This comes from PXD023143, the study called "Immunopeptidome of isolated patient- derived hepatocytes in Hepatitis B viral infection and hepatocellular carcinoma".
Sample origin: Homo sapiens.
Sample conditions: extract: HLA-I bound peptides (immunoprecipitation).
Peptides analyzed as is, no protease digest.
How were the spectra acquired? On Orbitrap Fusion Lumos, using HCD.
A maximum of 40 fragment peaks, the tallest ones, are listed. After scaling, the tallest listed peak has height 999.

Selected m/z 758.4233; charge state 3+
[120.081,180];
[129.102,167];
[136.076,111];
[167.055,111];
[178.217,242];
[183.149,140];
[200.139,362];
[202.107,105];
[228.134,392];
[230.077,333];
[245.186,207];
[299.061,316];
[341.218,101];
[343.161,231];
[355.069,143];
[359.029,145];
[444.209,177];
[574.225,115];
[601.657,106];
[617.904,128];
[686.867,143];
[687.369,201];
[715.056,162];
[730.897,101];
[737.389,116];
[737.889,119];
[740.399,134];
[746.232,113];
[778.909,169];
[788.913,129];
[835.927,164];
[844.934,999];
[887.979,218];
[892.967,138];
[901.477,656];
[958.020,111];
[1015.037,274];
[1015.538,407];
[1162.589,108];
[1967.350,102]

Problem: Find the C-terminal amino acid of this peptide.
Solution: The residue is leucine or isoleucine (L/I).

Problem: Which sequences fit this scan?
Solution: {"NDITAKERFSPLTTNLINLL": 0.99}

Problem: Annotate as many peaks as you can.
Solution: [(844.934, "b15^2"), (901.477, "b16^2"), (1015.538, "b18^2 M+1"), (228.134, "int. NL"), (200.139, "int. AK"), (230.077, "b2"), (1015.037, "b18^2"), (343.161, "b3"), (245.186, "y2"), (687.369, "b12^2 M+1"), (120.081, "Imm-F"), (444.209, "b4"), (778.909, "b14-H2O^2"), (835.927, "b15-H2O^2"), (686.867, "b12^2"), (892.967, "b16-NH3^2"), (737.889, "b13^2 M+1"), (737.389, "b13^2"), (958.020, "b17^2"), (1162.589, "b10"), (341.218, "y3-H2O")]

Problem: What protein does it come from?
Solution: ATP synthase peripheral stalk subunit OSCP, mitochondrial (ATP5PO, P48047), residues 93 to 112.